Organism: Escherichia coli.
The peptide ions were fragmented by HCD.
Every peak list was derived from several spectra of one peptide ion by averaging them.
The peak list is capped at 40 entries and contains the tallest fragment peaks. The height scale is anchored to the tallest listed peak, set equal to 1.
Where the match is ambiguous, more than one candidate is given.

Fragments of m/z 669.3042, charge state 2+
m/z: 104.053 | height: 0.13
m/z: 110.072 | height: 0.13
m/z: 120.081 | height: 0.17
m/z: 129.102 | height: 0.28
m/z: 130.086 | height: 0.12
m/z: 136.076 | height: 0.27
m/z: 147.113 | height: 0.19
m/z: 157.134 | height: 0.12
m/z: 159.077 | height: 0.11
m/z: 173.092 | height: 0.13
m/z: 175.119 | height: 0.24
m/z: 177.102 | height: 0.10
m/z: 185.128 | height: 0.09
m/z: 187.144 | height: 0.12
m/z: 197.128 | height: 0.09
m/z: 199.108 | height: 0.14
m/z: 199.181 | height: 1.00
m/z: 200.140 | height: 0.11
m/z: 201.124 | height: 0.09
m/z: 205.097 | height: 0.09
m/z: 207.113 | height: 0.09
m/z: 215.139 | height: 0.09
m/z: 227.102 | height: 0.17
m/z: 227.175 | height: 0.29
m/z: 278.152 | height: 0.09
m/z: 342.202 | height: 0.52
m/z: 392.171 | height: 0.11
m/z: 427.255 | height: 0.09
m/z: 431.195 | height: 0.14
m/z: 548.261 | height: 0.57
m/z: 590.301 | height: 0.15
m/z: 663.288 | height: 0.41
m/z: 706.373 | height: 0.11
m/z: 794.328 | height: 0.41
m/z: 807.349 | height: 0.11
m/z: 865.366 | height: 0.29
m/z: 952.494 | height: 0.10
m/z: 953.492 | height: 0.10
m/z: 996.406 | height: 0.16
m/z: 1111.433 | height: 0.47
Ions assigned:
175.119	y1 +R
392.171	y3 +GC(cam)
548.261	y5 +GV
663.288	y6 +N(deam)
794.328	y7 +M
865.366	y8 +A
996.406	y9 +M
1111.433	y10 +D
227.175	b2 +II
342.202	b3 +D
199.181	a2
431.195	internal IDMA
104.053	Imm-M
Proposed sequence: IIDMAMN(deam)GVGC(cam)R
Assignment confidence: 0.99
PTMs: deamidation on N7 and carbamidomethylation on C11; Theoretical neutral mass: 1336.5938 Da; Share of listed intensity explained: 58%; Backbone bonds with an ion: 8 of 11